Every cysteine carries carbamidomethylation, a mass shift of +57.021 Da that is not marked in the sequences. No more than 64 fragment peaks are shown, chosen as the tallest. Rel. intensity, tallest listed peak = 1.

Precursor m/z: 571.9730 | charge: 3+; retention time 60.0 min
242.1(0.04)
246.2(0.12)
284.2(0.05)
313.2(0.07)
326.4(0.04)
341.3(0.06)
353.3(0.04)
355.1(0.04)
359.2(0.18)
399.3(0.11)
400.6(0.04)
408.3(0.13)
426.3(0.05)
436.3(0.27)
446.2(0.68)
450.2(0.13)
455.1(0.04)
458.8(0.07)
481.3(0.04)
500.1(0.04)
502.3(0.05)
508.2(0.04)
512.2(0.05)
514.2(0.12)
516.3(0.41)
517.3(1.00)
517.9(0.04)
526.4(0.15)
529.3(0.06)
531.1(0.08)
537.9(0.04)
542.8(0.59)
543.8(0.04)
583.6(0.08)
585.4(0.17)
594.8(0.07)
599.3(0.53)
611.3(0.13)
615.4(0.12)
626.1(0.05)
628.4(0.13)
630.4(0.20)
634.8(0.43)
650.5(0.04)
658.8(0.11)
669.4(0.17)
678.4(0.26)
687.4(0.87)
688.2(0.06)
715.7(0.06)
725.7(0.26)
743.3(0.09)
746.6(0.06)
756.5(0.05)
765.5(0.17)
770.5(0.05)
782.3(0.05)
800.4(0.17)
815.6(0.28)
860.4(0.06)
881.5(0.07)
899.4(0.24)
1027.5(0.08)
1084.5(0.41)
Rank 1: ALGVGGAGCGVQGLASLAR
Estimated confidence: confident, 99%
Close rivals: none in contention
Molecular formula: C71H124N24O23S
Mass error: -1.2 ppm
Cleavages seen: 15 of 18
Labelled peaks: 246.2 -> y2, 359.2 -> y3, 446.2 -> y4, 517.3 -> y5, 630.4 -> y6, 687.4 -> y7, 815.6 -> y8, 408.3 -> y8++, 594.8 -> y12++, 658.8 -> y14++, 765.5 -> y17++, 242.1 -> b3, 455.1 -> b6, 526.4 -> b7, 743.3 -> b9, 800.4 -> b10, 899.4 -> b11, 450.2 -> b11++, 1027.5 -> b12, 514.2 -> b12++, 1084.5 -> b13, 542.8 -> b13++, 599.3 -> b14++, 634.8 -> b15++, 770.5 -> b18++, 508.2 -> b7-H2O, 782.3 -> b10-H2O, 881.5 -> b11-H2O, 313.2 -> a4, 669.4 -> y7-H2O or b16-H2O++, 678.4 -> b16++ or y15-H2O++

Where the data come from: Species in the dataset: Mus musculus and Rattus norvegicus. Recorded for this sample: material: brain membrane fraction; treatment: affinity purification with anti-NRX1A; method: Orbitrap Elite, CID top10. The proteins had been digested by trypsin. Ions fragmented via CID. Low-resolution MS/MS; allow 0.5 m/z on fragment masses.